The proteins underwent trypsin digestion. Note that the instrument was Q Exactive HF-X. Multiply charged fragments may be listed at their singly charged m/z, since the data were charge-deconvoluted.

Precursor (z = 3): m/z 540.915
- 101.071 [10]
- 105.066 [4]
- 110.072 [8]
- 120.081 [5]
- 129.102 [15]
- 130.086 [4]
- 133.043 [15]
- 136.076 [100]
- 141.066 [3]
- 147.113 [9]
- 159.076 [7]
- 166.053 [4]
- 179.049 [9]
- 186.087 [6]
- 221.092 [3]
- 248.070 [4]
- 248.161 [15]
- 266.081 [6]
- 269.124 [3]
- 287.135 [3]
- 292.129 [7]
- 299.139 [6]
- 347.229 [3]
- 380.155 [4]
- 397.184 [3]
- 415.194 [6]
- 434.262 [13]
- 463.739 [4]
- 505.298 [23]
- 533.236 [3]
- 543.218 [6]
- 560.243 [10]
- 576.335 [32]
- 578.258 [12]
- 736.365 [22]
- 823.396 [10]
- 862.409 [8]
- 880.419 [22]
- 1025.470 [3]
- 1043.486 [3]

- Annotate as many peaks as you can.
  101.071: imm Q | 129.102: y1-H2O | 130.086: y1-NH3 | 133.043: imm C(cam) | 136.076: imm Y | 141.066: b2-H2O | 147.113: y1 | 159.076: b2 | 186.087: internal GQ | 221.092: internal YG | 248.070: internal SC(cam) | 248.161: y2 | 269.124: b3-H2O | 287.135: b3 | 292.129: internal GAY | 347.229: y3 | 397.184: b5-H2O | 415.194: b5 | 434.262: y4 | 505.298: y5 | 560.243: b6-H2O | 576.335: y6 | 578.258: b6 | 736.365: y7 | 823.396: y8 | 862.409: y9-H2O | 880.419: y9 | 1025.470: y10-H2O | 1043.486: y10

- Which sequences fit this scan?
  1) TGQGAYYGSC(cam)AASVTK | 0.99